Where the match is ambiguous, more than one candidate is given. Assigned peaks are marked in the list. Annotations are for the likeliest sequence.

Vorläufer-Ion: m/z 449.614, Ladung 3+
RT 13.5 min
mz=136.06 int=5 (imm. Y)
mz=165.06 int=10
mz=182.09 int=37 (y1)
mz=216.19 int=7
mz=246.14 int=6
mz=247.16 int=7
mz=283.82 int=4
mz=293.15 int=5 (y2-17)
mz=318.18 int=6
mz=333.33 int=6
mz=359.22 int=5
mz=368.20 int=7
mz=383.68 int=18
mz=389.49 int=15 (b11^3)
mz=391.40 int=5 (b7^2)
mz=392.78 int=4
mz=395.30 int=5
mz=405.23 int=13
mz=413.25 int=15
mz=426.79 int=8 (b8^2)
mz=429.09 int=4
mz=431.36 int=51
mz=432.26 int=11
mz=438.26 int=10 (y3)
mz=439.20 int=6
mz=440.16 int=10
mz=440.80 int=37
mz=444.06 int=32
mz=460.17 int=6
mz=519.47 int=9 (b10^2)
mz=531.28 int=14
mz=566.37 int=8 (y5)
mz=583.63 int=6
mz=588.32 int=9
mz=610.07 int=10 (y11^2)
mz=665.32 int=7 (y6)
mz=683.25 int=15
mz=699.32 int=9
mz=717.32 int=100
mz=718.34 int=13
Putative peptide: KARVQVVAGKKY - 0.99
Modifications: none
Chemical formula: C61H107N19O15
Backbone bonds with an ion: 7 of 11
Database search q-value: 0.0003
Taxon: Homo sapiens
Neutral mass: 1345.820 Da
Residues the ladder does not order: A2-V6

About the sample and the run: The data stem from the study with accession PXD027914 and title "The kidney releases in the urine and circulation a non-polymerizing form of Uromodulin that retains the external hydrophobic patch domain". This sample is of Homo sapiens origin. Sample details: method: Orbitrap Fusion Lumos, chymotrypsin digest, CID. The digest was prepared with chymotrypsin. The fragments were produced by CID. Expect fragment mass errors of up to 0.5 m/z.